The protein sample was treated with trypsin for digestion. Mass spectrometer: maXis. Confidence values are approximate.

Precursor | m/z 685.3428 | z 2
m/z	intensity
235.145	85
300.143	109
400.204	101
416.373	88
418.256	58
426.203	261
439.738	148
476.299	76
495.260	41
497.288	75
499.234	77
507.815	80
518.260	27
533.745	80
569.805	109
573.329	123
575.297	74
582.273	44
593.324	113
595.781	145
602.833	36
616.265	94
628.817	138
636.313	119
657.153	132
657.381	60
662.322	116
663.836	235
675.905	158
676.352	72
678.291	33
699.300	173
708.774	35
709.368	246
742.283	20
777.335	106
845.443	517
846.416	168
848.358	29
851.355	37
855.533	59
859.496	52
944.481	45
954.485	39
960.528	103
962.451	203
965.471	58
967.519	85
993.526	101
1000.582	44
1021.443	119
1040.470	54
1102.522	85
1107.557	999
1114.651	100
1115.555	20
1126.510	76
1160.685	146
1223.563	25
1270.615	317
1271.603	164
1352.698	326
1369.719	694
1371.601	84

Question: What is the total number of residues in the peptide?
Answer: 11 residues in total.

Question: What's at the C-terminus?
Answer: K, lysine.

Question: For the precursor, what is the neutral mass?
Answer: 1368.671 Da, found by subtracting 1.00728 from the m/z and multiplying the difference by 2.

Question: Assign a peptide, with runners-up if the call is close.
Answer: VYYVHDFDALK (0.99)

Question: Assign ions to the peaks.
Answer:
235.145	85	a_2
300.143	109	?
400.204	101	?
416.373	88	?
418.256	58	?
426.203	261	b_3
439.738	148	?
476.299	76	?
495.260	41	?
497.288	75	?
499.234	77	?
507.815	80	?
518.260	27	?
533.745	80	?
569.805	109	?
573.329	123	?
575.297	74	?
582.273	44	?
593.324	113	y_5
595.781	145	?
602.833	36	?
616.265	94	?
628.817	138	?
636.313	119	?
657.153	132	?
657.381	60	?
662.322	116	b_5
663.836	235	?
675.905	158	?
676.352	72	?
678.291	33	?
699.300	173	?
708.774	35	?
709.368	246	?
742.283	20	?
777.335	106	?
845.443	517	?
846.416	168	?
848.358	29	?
851.355	37	?
855.533	59	?
859.496	52	?
944.481	45	y_8
954.485	39	?
960.528	103	?
962.451	203	?
965.471	58	?
967.519	85	?
993.526	101	?
1000.582	44	?
1021.443	119	b_8-H2O
1040.470	54	?
1102.522	85	?
1107.557	999	y_9
1114.651	100	?
1115.555	20	?
1126.510	76	?
1160.685	146	?
1223.563	25	b_10
1270.615	317	y_10
1271.603	164	?
1352.698	326	?
1369.719	694	?
1371.601	84	?

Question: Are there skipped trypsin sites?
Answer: Zero.

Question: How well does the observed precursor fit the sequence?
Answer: We calculate m/z 685.3430, so the error is -0.3 ppm.